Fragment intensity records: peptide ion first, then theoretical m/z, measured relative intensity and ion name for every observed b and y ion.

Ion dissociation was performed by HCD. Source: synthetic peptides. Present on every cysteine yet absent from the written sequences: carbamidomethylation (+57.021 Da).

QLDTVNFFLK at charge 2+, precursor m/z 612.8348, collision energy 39
147.113(100) y1
242.150(11) b2
260.197(80) y2
357.177(4) b3
407.265(76) y3
554.334(41) y4
668.377(83) y5
767.445(46) y6
868.493(26) y7
983.520(39) y8
1096.604(9) y9

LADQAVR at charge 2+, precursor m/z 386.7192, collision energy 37
175.119(100) y1
185.128(8) b2
274.187(9) y2
345.224(9) y3
473.283(35) y4
588.310(27) y5
659.347(27) y6

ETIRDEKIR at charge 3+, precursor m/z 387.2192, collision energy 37
175.119(55) y1
231.098(2) b2
288.203(5) y2
408.738(100) y6^2
416.298(7) y3
465.280(37) y7^2
515.804(8) y8^2
545.341(7) y4
660.367(12) y5
816.469(2) y6

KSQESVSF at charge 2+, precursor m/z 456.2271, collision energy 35
166.086(100) y1
216.134(2) b2
253.118(52) y2
280.637(1) b5^2
344.193(3) b3
373.688(2) b7^2
473.235(5) b4
560.267(9) b5
659.336(10) b6
746.368(4) b7

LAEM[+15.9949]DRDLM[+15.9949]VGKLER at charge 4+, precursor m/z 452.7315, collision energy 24
185.128(5) b2
417.246(2) y3
481.279(3) y8^2
498.918(3) y12^3
541.932(54) y13^3
565.612(100) y14^3
602.362(3) y5
701.430(2) y6
747.874(1) y12^2

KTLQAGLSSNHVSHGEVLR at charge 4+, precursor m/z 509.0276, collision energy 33
175.119(32) y1
230.150(7) b2
236.150(13) b4^2
271.668(9) b5^2
288.203(10) y2
300.179(6) b6^2
345.189(12) y9^3
355.701(13) y6^2
379.872(6) b11^3
383.204(4) y10^3
387.271(18) y3
399.217(11) y7^2
400.237(2) b8^2
412.214(8) y11^3
441.225(32) y12^3
448.751(13) y8^2
471.293(18) b4
478.920(8) y13^3
487.592(4) b14^3
497.927(10) y14^3
500.775(24) b10^2
506.599(2) b15^3
516.314(9) y4
517.281(33) y9^2
521.606(6) y15^3
542.330(7) b5
549.613(2) b16^3
569.304(10) b11^2
573.336(49) y5
574.302(20) y10^2
599.351(38) b6
601.987(2) y17^3
617.818(32) y11^2
661.334(100) y12^2
710.394(14) y6
712.435(9) b7
717.876(14) y13^2
746.387(32) y14^2
781.905(29) y15^2
797.426(44) y7
845.935(7) y16^2
896.495(16) y8
1000.542(2) b10
1033.554(3) y9

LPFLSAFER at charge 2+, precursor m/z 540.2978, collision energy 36
175.119(20) y1
211.144(21) b2
304.162(2) y2
358.213(17) b3
451.230(7) y3
471.297(2) b4
483.756(18) y8^2
522.267(15) y4
609.299(86) y5
722.383(98) y6
869.452(100) y7
966.504(23) y8